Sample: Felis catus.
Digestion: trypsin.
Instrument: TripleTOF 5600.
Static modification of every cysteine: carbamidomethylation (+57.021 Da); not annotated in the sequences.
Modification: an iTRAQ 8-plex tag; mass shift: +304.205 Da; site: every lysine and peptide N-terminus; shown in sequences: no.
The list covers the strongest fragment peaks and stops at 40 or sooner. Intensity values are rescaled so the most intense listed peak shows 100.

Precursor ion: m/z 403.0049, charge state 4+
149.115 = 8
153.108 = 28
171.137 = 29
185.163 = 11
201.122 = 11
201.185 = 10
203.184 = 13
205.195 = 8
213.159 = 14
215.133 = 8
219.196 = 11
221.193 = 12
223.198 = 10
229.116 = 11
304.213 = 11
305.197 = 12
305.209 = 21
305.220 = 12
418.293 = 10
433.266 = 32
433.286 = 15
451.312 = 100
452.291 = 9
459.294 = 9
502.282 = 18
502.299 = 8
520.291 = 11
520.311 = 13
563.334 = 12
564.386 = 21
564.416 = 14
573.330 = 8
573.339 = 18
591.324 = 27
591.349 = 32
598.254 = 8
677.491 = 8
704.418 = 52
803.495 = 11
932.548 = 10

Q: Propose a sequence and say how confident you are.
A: QSALVELLK - 99%

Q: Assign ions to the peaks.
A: 213.16 -> internal LV, 433.27 -> b1, 451.31 -> y1, 502.30 -> b2-H2O, 520.31 -> b2, 564.42 -> y2, 573.33 -> b3-H2O, 591.35 -> b3, 677.49 -> y3, 704.42 -> b4, 803.50 -> b5, 932.55 -> b6

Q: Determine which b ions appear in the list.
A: b1, b2, b3, b4, b5 and b6.

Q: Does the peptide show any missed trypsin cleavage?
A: There are none.